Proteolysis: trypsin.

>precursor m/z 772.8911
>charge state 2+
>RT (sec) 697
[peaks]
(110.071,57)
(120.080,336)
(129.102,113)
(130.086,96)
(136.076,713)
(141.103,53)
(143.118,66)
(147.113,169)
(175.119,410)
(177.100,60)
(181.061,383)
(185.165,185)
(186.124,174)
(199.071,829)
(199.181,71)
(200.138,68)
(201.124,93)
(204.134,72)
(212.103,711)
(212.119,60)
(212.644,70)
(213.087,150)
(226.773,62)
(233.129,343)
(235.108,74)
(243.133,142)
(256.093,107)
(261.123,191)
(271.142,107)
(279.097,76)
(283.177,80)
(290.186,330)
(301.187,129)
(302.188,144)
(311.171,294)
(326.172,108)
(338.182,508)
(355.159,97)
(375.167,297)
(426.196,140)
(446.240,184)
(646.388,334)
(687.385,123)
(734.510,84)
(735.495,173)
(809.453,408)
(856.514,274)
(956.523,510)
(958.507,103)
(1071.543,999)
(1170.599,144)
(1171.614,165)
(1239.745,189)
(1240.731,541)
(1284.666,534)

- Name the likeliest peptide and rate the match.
  1. YPNVDFYSGTILR | 0.99

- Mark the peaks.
  1071.543,y9
136.076,imm Y
212.103,int PN
1284.666,y11
956.523,y8
175.119,y1
809.453,y7
233.129,a2
120.080,imm F
646.388,y6
375.167,b3
311.171,int PNV
261.123,b2
426.196,int PNVD

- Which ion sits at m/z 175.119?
  m/z 175.119 is labelled y1, which refers to the last residue (R), charge 1+.

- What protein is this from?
  Citrate synthase (gltA, P56062, Helicobacter pylori), residues 368 to 380.

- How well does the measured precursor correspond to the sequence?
  With a calculated m/z of 772.8908, the error comes to +0.4 ppm.